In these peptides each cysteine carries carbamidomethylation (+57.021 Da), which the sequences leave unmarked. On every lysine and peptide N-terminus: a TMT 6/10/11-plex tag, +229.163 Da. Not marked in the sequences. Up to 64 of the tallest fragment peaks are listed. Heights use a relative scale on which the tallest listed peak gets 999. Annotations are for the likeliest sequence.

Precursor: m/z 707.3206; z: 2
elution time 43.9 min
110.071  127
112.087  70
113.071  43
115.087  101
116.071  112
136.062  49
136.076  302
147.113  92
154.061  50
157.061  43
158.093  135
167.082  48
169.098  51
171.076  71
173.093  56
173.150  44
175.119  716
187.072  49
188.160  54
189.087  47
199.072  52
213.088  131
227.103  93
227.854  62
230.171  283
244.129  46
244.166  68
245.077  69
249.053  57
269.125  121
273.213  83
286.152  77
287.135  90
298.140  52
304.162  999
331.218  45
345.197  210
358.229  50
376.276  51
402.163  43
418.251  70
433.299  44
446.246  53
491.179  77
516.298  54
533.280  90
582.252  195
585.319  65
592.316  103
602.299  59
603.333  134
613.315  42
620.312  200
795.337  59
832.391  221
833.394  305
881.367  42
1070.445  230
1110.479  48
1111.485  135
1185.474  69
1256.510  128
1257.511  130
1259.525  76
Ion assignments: 175.12: y1, 304.16: y2, 582.25: y4, 881.37: y7, 345.20: b1, 446.25: b2, 533.28: b3, 620.31: b4, 832.39: b6, 1110.48: b8, 158.09: y1-NH3, 286.15: y2-H2O, 287.14: y2-NH3, 402.16: y3-NH3, 602.30: b4-H2O, 418.25: a2, 592.32: a4, 171.08: internal-TS-H2O, 189.09: internal-TS, 213.09: internal-PD, 245.08: internal-DE, 491.18: internal-PDYD, 112.09: Imm-R-NH3, 136.08: Imm-Y, 230.17: intact tag
Best match: DTSSPDYDER - 0.99
Calculated mass: 1412.6259 Da; Precursor error: +0.6 ppm; Explained intensity: 58%; Bond coverage: 7 of 9; Taxon: Drosophila melanogaster; Observed mass: 1412.627 Da

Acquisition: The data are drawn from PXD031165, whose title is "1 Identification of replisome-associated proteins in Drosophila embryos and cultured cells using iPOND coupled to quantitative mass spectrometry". This one is from Drosophila melanogaster. Sample details: extract: iPOND streptavidin pull-down of EdU-labelled nascent chromatin; multiplexed conditions: EdU pulse and thymidine chase replicates. The proteins were cleaved with trypsin. Fragmentation technique: HCD.